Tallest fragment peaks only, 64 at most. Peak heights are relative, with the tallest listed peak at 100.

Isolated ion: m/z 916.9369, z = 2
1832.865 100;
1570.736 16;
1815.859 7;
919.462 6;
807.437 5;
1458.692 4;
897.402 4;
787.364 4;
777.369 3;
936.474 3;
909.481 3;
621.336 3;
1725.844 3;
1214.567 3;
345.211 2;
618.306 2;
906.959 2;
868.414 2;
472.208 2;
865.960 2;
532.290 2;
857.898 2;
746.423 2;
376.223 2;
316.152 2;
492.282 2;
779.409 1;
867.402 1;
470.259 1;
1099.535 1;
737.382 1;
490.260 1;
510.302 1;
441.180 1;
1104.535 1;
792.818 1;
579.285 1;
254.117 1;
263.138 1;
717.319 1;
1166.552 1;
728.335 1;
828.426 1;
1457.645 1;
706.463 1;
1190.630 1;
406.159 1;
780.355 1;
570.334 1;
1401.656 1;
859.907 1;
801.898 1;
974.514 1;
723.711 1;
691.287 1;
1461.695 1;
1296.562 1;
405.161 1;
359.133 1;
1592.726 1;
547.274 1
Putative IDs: {"VYIGGEDYEK[+58.0055]EFTPK": 0.75}
Precursor neutral mass: 1831.859 Da
Peak annotations: 263.138 b2, 345.211 y3, 376.223 b3, 490.260 b5, 492.282 y4, 621.336 y5, 777.369 y13-NH3++, 807.437 y6, 867.402 y14++, 897.402 b8, 936.474 y7, 1099.535 y8, 1214.567 y9, 1457.645 y12, 1570.736 y13, 1832.865 p

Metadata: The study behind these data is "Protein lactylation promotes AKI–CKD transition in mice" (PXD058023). Organism(s): Mus musculus. Recorded for this sample: material: kidney. Protease: trypsin. Mass spectrometer used: timsTOF Pro. Where isotope peaks gave a fragment's charge, it was converted to its singly charged m/z.